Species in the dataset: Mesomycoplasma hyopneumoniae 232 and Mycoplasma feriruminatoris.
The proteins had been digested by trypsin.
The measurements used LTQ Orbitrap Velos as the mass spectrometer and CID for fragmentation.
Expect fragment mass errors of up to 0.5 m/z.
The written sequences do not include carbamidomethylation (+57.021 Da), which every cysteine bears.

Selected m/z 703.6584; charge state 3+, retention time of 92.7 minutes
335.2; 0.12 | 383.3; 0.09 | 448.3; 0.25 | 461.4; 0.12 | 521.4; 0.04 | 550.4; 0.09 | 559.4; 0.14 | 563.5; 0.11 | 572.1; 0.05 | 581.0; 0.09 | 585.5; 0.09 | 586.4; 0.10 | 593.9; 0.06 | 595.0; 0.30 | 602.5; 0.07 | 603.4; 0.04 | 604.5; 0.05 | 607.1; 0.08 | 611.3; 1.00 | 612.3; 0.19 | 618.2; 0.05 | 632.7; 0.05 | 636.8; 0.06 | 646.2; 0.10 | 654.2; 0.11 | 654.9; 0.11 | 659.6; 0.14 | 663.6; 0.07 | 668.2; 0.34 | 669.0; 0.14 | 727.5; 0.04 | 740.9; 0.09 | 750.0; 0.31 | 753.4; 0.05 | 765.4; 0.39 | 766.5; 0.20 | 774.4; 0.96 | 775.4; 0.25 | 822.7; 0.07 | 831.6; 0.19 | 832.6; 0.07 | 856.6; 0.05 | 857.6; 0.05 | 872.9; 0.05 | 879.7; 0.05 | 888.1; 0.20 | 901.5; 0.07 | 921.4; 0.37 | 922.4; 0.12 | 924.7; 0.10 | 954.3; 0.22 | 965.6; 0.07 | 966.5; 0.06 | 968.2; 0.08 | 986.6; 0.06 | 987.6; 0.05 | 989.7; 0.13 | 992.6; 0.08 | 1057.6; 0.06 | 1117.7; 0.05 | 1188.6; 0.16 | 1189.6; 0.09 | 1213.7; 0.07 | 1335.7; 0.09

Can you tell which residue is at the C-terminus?
Arginine (R)

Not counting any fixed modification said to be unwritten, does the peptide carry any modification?
No reportable modification.

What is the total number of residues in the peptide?
Residue count: 17.

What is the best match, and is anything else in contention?
MAYTHPSLSEAFYYLCR
Chance of being right: 0.99
Next best: none

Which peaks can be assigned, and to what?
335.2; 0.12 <y2> | 383.3; 0.09 <none> | 448.3; 0.25 <y3> | 461.4; 0.12 <y6^2> | 521.4; 0.04 <none> | 550.4; 0.09 <b10-H2O^2> | 559.4; 0.14 <b10^2> | 563.5; 0.11 <none> | 572.1; 0.05 <none> | 581.0; 0.09 <none> | 585.5; 0.09 <none> | 586.4; 0.10 <none> | 593.9; 0.06 <none> | 595.0; 0.30 <b11^2> | 602.5; 0.07 <none> | 603.4; 0.04 <none> | 604.5; 0.05 <none> | 607.1; 0.08 <none> | 611.3; 1.00 <y4> | 612.3; 0.19 <y4 M+1> | 618.2; 0.05 <none> | 632.7; 0.05 <none> | 636.8; 0.06 <none> | 646.2; 0.10 <none> | 654.2; 0.11 <none> | 654.9; 0.11 <none> | 659.6; 0.14 <b12-H2O^2> | 663.6; 0.07 <none> | 668.2; 0.34 <b12^2> | 669.0; 0.14 <none> | 727.5; 0.04 <none> | 740.9; 0.09 <b13-H2O^2> | 750.0; 0.31 <b13^2> | 753.4; 0.05 <y12^2> | 765.4; 0.39 <none> | 766.5; 0.20 <none> | 774.4; 0.96 <y5> | 775.4; 0.25 <y5 M+1> | 822.7; 0.07 <none> | 831.6; 0.19 <b14^2> | 832.6; 0.07 <none> | 856.6; 0.05 <none> | 857.6; 0.05 <none> | 872.9; 0.05 <none> | 879.7; 0.05 <none> | 888.1; 0.20 <b15^2> | 901.5; 0.07 <b8> | 921.4; 0.37 <y6> | 922.4; 0.12 <y6 M+1> | 924.7; 0.10 <none> | 954.3; 0.22 <y15^2> | 965.6; 0.07 <none> | 966.5; 0.06 <none> | 968.2; 0.08 <b16^2> | 986.6; 0.06 <none> | 987.6; 0.05 <none> | 989.7; 0.13 <y16^2> | 992.6; 0.08 <y7> | 1057.6; 0.06 <none> | 1117.7; 0.05 <b10> | 1188.6; 0.16 <b11> | 1189.6; 0.09 <b11 M+1> | 1213.7; 0.07 <none> | 1335.7; 0.09 <b12>

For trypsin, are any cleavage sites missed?
Count: 0.

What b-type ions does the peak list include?
b8, b10, b11, b12, b13, b14, b15 and b16.